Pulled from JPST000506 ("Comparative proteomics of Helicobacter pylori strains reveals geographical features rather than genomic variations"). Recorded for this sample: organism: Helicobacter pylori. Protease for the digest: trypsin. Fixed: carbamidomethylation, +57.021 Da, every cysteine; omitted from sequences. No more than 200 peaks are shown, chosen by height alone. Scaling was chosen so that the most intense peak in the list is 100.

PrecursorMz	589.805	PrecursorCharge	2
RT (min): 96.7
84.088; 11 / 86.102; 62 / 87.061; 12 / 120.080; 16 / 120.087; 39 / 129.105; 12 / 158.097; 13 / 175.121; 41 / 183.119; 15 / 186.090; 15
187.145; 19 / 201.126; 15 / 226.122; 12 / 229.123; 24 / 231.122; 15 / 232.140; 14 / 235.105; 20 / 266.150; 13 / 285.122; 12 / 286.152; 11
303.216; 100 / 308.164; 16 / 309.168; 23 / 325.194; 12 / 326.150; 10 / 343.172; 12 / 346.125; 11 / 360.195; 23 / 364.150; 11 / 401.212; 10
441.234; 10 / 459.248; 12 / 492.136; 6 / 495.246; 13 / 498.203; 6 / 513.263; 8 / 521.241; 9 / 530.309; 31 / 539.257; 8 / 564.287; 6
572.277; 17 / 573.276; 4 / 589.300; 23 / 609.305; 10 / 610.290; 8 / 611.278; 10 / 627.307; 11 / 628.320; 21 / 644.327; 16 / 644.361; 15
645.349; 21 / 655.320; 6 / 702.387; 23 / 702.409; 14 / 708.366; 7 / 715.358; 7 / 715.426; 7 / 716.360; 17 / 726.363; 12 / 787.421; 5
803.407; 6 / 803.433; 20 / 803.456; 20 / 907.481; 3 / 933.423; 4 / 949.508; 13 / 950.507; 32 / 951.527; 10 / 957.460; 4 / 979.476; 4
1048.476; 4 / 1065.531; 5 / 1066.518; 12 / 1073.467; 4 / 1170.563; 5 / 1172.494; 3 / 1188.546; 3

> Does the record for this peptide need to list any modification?
No, there is none to report.

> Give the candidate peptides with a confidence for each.
LDFTINGDKR
Certainty: 99%
Lower-ranked matches: none found

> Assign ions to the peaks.
175.121	y1 +R
303.216	y2 +K
702.387	y6
803.433	y7 +T
950.507	y8 +F
1065.531	y9 +D
401.212	y3-NH3
572.277	y5-NH3
286.152	y5-H2O 2+
201.126	a2
364.150	int. DFT
120.080	imm(F)
573.276	y5-NH3 isotope

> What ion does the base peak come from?
m/z 303.216, ion y2, the last 2 residues (KR), charge 1+.

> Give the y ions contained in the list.
y1, y2, y6, y7, y8 and y9.